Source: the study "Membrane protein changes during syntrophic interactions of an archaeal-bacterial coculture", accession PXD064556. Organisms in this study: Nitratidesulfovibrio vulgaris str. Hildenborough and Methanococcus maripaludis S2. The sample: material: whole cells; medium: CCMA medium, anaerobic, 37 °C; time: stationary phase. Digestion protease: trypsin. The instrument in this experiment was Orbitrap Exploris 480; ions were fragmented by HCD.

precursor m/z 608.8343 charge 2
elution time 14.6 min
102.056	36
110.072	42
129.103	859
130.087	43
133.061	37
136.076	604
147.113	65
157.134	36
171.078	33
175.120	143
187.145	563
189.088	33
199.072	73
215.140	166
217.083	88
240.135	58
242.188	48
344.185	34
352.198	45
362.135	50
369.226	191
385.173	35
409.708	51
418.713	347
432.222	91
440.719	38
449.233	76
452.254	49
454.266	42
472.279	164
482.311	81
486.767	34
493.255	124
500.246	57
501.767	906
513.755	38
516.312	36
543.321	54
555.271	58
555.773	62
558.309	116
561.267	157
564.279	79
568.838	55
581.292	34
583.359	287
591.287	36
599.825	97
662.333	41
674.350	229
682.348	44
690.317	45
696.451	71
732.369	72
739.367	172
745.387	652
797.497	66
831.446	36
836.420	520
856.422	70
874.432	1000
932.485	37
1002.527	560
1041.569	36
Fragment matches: 102.056 -> immonium E; 175.120 -> y1; 187.145 -> a2; 215.140 -> b2; 242.188 -> int. LK; 432.222 -> y3; 454.266 -> b4-H2O; 472.279 -> b4; 493.255 -> y8-NH3^2+; 501.767 -> y8^2+; 543.321 -> b5; 558.309 -> y9^2+; 561.267 -> y4; 599.825 -> prec-H2O^2+; 674.350 -> y5; 745.387 -> y6; 856.422 -> y7-H2O; 874.432 -> y7; 1002.527 -> y8
Candidate sequences:
1. TLKEALEQER	near certain, 99%
Mass error: +6.7 ppm
Source protein: Conserved domain protein (DVU_2669, Q728D4)
Organism: Nitratidesulfovibrio vulgaris
Likely co-fragmented peptide: ESYPGTEYAAK [z=2] - 147.113 -> y1; 217.083 -> b2; 452.254 -> y4; 581.292 -> y5; 682.348 -> y6; 739.367 -> y7; 836.420 -> y8